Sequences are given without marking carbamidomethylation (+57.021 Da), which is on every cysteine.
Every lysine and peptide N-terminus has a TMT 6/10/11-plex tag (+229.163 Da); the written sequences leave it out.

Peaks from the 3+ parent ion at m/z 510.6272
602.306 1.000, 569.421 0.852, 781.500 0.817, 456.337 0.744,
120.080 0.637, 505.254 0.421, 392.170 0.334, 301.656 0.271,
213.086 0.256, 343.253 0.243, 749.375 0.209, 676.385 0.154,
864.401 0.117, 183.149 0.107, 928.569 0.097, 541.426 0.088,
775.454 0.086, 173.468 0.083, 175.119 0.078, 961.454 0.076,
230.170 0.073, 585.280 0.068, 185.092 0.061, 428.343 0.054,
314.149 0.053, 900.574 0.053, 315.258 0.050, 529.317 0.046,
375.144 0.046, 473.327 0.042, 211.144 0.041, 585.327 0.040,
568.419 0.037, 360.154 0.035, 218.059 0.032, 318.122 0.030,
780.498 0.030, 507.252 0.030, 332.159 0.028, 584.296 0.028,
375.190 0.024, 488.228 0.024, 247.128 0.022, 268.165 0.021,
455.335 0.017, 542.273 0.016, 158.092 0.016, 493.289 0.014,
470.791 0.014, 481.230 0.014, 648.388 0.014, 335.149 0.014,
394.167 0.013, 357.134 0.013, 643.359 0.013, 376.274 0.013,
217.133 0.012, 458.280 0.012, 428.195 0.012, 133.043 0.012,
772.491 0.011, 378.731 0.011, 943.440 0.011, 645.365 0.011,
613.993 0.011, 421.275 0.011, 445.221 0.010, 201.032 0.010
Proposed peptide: LLIPDFPLGCR
Posterior probability: 99%
Next best: none
Error: -2.7 ppm
Explained intensity: 89%
Bond coverage: 10 of 10
Source protein: Monooxygenase-like protein (CTHT_0060950, G0SF64)
Residues: 308-318
Protein's organism: Chaetomium thermophilum
Order taken from the database: none
Peak annotations: 175.119 (y1), 335.149 (y2), 392.170 (y3), 505.254 (y4), 602.306 (y5), 301.656 (y5++), 749.375 (y6), 375.190 (y6++), 864.401 (y7), 961.454 (y8), 481.230 (y8++), 343.253 (b1), 456.337 (b2), 569.421 (b3), 781.500 (b5), 928.569 (b6), 158.092 (y1-NH3), 318.122 (y2-NH3), 375.144 (y3-NH3), 488.228 (y4-NH3), 585.280 (y5-NH3), 943.440 (y8-H2O), 315.258 (a1), 428.343 (a2), 541.426 (a3), 900.574 (a6), 183.149 (int IP-CO), 185.092 (int PD-CO), 211.144 (int IP), 213.086 (int PD), 218.059 (int GC), 268.165 (int PLG), 360.154 (int PDF), 428.195 (int PLGC), 120.080 (immonium F), 133.043 (immonium C(cam)), 230.170 (tag ion)

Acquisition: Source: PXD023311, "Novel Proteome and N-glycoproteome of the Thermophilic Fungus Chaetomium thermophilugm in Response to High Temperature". The sample material stems from Thermochaetoides thermophila. Sample details: strain: CGMCC 3.17990; material: mycelium; medium: CCM medium; time: 3 days growth; temperature: 30, 50 and 55 °C mixed in one TMT set; fraction: 10. The protease used was trypsin. Data were collected with HCD fragmentation on Q Exactive Plus.